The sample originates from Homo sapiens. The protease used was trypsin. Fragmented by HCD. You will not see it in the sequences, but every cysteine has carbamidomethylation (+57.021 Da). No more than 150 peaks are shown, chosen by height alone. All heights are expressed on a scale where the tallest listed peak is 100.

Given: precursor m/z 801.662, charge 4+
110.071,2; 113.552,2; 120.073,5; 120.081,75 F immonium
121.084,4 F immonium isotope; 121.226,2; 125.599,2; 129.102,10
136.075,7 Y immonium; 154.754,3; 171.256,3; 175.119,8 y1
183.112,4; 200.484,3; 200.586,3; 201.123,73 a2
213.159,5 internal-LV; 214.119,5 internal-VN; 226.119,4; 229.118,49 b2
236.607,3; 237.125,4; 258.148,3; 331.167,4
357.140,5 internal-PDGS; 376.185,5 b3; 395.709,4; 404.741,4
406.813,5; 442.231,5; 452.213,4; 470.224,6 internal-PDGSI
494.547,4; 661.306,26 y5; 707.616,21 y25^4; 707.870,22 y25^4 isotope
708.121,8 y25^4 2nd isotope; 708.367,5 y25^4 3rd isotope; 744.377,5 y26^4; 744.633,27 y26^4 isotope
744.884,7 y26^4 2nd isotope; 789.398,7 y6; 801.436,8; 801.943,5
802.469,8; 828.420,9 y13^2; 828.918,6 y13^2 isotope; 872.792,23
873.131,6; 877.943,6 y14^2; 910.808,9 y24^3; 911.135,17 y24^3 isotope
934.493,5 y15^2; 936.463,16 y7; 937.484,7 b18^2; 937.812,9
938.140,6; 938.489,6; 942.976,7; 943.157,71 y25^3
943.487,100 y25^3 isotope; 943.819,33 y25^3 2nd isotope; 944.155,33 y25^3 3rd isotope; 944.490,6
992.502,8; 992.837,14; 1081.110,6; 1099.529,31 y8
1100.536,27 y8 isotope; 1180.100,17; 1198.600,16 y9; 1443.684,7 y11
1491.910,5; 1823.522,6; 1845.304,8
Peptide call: DLFPDGSISSSTKLVLVNMVYFKGQWDR as its M+1 isotope
Confidence: 90%
Modifications: none
Chemical formula: C146H224N36O43S
Theoretical neutral mass: 3201.6169 Da
Bonds covered: 14 of 27
Source protein: Serpin B13 (SERPINB13, Q9UIV8)
Organism: Homo sapiens
Order not shown by the fragments: D1-L2, D5-K13, L16-V17, G24-D27